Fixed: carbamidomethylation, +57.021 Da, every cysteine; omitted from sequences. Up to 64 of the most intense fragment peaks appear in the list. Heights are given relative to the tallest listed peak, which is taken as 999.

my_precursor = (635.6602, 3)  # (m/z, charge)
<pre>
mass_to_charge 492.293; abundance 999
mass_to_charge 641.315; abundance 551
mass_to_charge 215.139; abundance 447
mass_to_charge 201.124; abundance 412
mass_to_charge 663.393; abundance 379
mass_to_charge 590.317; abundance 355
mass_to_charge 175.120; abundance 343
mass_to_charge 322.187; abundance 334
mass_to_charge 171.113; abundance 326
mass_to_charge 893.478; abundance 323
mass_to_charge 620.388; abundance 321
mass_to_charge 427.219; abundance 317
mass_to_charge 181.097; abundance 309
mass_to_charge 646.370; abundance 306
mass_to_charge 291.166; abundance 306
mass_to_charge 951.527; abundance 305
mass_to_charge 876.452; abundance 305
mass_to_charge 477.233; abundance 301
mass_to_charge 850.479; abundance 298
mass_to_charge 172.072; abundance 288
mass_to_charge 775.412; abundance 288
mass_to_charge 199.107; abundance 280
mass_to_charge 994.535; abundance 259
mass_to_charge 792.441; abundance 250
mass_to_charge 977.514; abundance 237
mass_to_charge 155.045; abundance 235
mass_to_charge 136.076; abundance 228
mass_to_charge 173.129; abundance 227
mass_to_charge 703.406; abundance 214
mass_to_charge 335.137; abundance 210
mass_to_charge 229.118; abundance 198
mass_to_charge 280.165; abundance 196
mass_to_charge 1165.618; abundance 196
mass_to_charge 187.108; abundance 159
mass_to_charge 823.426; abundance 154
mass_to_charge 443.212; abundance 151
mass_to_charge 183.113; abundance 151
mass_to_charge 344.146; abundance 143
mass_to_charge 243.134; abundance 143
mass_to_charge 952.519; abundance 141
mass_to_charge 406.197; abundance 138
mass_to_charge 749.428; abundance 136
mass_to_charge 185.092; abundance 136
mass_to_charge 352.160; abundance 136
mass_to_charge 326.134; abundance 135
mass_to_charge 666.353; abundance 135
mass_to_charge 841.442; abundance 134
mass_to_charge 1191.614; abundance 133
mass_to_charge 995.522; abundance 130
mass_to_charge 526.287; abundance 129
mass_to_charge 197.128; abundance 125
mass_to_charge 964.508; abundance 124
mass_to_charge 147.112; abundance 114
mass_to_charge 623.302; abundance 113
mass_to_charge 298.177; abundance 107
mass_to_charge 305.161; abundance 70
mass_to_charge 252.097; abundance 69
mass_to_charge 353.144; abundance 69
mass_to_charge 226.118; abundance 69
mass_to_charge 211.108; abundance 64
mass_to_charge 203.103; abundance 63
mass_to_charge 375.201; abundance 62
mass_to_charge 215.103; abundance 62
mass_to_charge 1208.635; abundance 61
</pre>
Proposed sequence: GNPTVEVDVTTEK(carb)GLFR
ID confidence: good
Mods: carbamylation on K13
Monoisotopic mass: 1903.9640 Da
Matched intensity: 48%
Protein: Enolase (DPMN_159151, A0A9D4IQG2)
Residues whose order the peaks leave open: G1-N2, P3-V7, D8-V9, G14-L15
Ion assignments:
<pre>
mass_to_charge 492.293; abundance 999; label y4
mass_to_charge 641.315; abundance 551; label int. PTVEVD
mass_to_charge 215.139; abundance 447; label ?
mass_to_charge 201.124; abundance 412; label ?
mass_to_charge 663.393; abundance 379; label y5
mass_to_charge 590.317; abundance 355; label ?
mass_to_charge 175.120; abundance 343; label y1
mass_to_charge 322.187; abundance 334; label y2
mass_to_charge 171.113; abundance 326; label ?
mass_to_charge 893.478; abundance 323; label y7
mass_to_charge 620.388; abundance 321; label ?
mass_to_charge 427.219; abundance 317; label int. PTVE
mass_to_charge 181.097; abundance 309; label ?
mass_to_charge 646.370; abundance 306; label y5-17
mass_to_charge 291.166; abundance 306; label ?
mass_to_charge 951.527; abundance 305; label ?
mass_to_charge 876.452; abundance 305; label y7-17
mass_to_charge 477.233; abundance 301; label ?
mass_to_charge 850.479; abundance 298; label ?
mass_to_charge 172.072; abundance 288; label b2
mass_to_charge 775.412; abundance 288; label y6-17
mass_to_charge 199.107; abundance 280; label ?
mass_to_charge 994.535; abundance 259; label y8
mass_to_charge 792.441; abundance 250; label y6
mass_to_charge 977.514; abundance 237; label y8-17
mass_to_charge 155.045; abundance 235; label b2-17
mass_to_charge 136.076; abundance 228; label ?
mass_to_charge 173.129; abundance 227; label ?
mass_to_charge 703.406; abundance 214; label ?
mass_to_charge 335.137; abundance 210; label ?
mass_to_charge 229.118; abundance 198; label ?
mass_to_charge 280.165; abundance 196; label int. PTV-18
mass_to_charge 1165.618; abundance 196; label ?
mass_to_charge 187.108; abundance 159; label ?
mass_to_charge 823.426; abundance 154; label ?
mass_to_charge 443.212; abundance 151; label int. VEVD
mass_to_charge 183.113; abundance 151; label ?
mass_to_charge 344.146; abundance 143; label int. EVD
mass_to_charge 243.134; abundance 143; label ?
mass_to_charge 952.519; abundance 141; label ?
mass_to_charge 406.197; abundance 138; label ?
mass_to_charge 749.428; abundance 136; label ?
mass_to_charge 185.092; abundance 136; label ?
mass_to_charge 352.160; abundance 136; label b4-18
mass_to_charge 326.134; abundance 135; label int. EVD-18
mass_to_charge 666.353; abundance 135; label ?
mass_to_charge 841.442; abundance 134; label ?
mass_to_charge 1191.614; abundance 133; label y10-17
mass_to_charge 995.522; abundance 130; label ?
mass_to_charge 526.287; abundance 129; label int. PTVEV
mass_to_charge 197.128; abundance 125; label ?
mass_to_charge 964.508; abundance 124; label ?
mass_to_charge 147.112; abundance 114; label ?
mass_to_charge 623.302; abundance 113; label ?
mass_to_charge 298.177; abundance 107; label int. PTV
mass_to_charge 305.161; abundance 70; label y2-17
mass_to_charge 252.097; abundance 69; label b3-17
mass_to_charge 353.144; abundance 69; label b4-17
mass_to_charge 226.118; abundance 69; label ?
mass_to_charge 211.108; abundance 64; label ?
mass_to_charge 203.103; abundance 63; label ?
mass_to_charge 375.201; abundance 62; label ?
mass_to_charge 215.103; abundance 62; label ?
mass_to_charge 1208.635; abundance 61; label y10
</pre>

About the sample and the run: organism=Dreissena polymorpha. The sample was digested using trypsin. Acquired on Q Exactive.